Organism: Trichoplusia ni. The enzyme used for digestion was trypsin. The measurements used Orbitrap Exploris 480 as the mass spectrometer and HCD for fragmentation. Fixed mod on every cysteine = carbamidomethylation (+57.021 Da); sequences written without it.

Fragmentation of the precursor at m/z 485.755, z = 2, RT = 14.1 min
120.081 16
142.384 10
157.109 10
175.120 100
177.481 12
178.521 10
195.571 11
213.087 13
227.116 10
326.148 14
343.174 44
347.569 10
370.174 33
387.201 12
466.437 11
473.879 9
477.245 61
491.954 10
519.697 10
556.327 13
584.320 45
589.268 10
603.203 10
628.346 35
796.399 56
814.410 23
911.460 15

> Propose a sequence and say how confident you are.
RADIQPDR 0.95

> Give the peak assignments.
y1 at 175.120; y3 at 387.201; y5 at 628.346; y7 at 814.410; b3 at 343.174; b5 at 584.320; b7 at 796.399; y1-H2O at 157.109; y3-NH3 at 370.174; b3-NH3 at 326.148; a5 at 556.327; precursor-NH3(2+) at 477.245; internal-PD at 213.087

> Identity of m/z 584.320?
Peak at m/z 584.320, assigned b5: the first 5 residues (RADIQ), charge 1+.

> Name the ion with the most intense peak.
The peak at m/z 175.120 is assigned to y1, which represents the last residue (R), charge 1+.

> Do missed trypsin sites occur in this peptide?
No cut occurred after R1, so the count is 1.

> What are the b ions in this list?
b3, b5 and b7.